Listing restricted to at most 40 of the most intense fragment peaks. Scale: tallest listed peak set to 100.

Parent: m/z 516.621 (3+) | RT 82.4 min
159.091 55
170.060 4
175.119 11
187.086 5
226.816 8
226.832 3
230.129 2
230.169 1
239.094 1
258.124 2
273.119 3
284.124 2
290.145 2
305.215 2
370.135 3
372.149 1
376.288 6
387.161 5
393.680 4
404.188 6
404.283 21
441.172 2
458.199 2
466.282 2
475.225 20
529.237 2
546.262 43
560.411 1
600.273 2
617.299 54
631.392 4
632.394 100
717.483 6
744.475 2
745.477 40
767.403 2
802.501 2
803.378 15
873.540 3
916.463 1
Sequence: (tmtpro)-VIDIWAAANDR (99%)
Elemental formula: C63[13C]7H111N17[15N]2O20 | Bond coverage: 9 of 10 | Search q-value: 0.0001 | Neutral mass: 1546.841 Da
Labelled peaks:
mz,ion
159.091,imm. W
175.119,y1
230.129,internal WA-CO
258.124,internal WA
273.119,y2-NH3
290.145,y2
305.215,tag ion
372.149,internal AAND
376.288,a1
387.161,y3-NH3
393.680,y7-NH3++
404.188,y3
404.283,b1
458.199,y4-NH3
475.225,y4
529.237,y5-NH3
546.262,y5
600.273,y6-NH3
617.299,y6
632.394,b3
717.483,a4
745.477,b4
803.378,y7
916.463,y8

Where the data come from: The protein sample was treated with trypsin for digestion. Instrument: Orbitrap Fusion Lumos.